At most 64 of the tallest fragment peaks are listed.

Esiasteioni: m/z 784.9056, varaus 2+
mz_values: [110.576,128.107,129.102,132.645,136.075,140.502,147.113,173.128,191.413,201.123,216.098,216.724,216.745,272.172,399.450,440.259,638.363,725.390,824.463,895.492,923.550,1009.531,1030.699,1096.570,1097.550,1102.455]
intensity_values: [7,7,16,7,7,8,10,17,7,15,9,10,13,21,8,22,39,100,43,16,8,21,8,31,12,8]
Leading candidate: VTGSQSNAVSPTPAPR (0.99)
Chemical formula: C65H109N21O24 | Monoisotopic mass: 1567.7954 Da | Mass error: +0.8 ppm | Backbone bonds with an ion: 9 of 15 | Specificity: one end was not made by the enzyme
Ion assignments: 173.13 a2 | 201.12 b2 | 216.10 int SQ | 272.17 y2 | 440.26 y4 | 638.36 y6 | 725.39 y7 | 824.46 y8 | 895.49 y9 | 1009.53 y10 | 1096.57 y11

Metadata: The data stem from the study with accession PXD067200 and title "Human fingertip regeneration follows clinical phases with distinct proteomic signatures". The biological source of the sample is Homo sapiens. Sample conditions: material: wound fluid; clinical group: fingertip amputation wound; treatment: silicone finger cap. Peptides were produced with trypsin as the protease. The instrument in this experiment was Q Exactive HF.